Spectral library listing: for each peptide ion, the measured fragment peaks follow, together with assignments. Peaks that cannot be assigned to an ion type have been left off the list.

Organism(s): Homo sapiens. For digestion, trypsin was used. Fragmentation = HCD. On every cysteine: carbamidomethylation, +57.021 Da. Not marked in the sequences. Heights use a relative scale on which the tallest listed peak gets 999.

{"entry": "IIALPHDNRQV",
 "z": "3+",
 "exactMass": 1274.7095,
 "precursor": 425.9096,
 "peakList": [[101.07, 52, "Imm-Q"], [110.07, 269, "Imm-H"], [157.13, 222, "int. IA-CO"], [185.13, 216, "int. IA"], [199.18, 447, "a2"], [207.12, 51, "int. PH-CO"], [227.18, 80, "b2"], [228.13, 30, "y2-H2O"], [235.12, 164, "int. PH"], [253.09, 28, "int. HD"], [350.14, 43, "int. PHD"], [384.69, 481, "y6(2+)"], [424.21, 56, "y7-H2O(2+)"], [433.22, 999, "y7(2+)"], [489.76, 73, "y8(2+)"], [516.29, 181, "y4"], [525.28, 93, "y9(2+)"], [581.82, 38, "y10(2+)"], [631.31, 216, "y5"], [768.37, 160, "y6"], [865.43, 412, "y7"]]}
Conf.: 99%

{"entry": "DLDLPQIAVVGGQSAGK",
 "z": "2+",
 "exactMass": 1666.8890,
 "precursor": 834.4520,
 "peakList": [[101.07, 52, "Imm-Q"], [129.10, 132, "y1-H2O"], [130.09, 56, "y1-NH3"], [147.11, 105, "y1"], [183.15, 54, "int. LP-CO"], [185.13, 33, "int. IA"], [198.12, 47, "int. PQ-CO"], [201.12, 357, "a2"], [204.13, 76, "y2"], [211.14, 42, "int. LP"], [226.12, 439, "int. PQ"], [229.12, 373, "b2"], [242.15, 143, "int. QI"], [275.17, 42, "y3"], [326.13, 37, "b3-H2O"], [339.20, 233, "int. LPQ"], [344.14, 999, "b3"], [362.20, 90, "y4"], [410.24, 135, "int. PQIA"], [429.24, 51, "a4"], [454.23, 44, "int. DLPQ"], [457.23, 87, "b4"], [509.31, 106, "int. PQIAV"], [547.28, 88, "y6"], [597.83, 65, "y13-NH3(2+)"], [604.30, 418, "y7"], [606.34, 315, "y13(2+)"], [608.38, 51, "int. PQIAVV"], [682.34, 42, "b6"], [703.37, 363, "y8"], [795.42, 31, "b7"], [802.44, 245, "y9"], [873.48, 478, "y10"], [986.56, 251, "y11"], [1097.59, 42, "y12-NH3"], [1114.62, 64, "y12"], [1194.64, 39, "y13-NH3"], [1211.67, 709, "y13"]]}
Conf.: 99%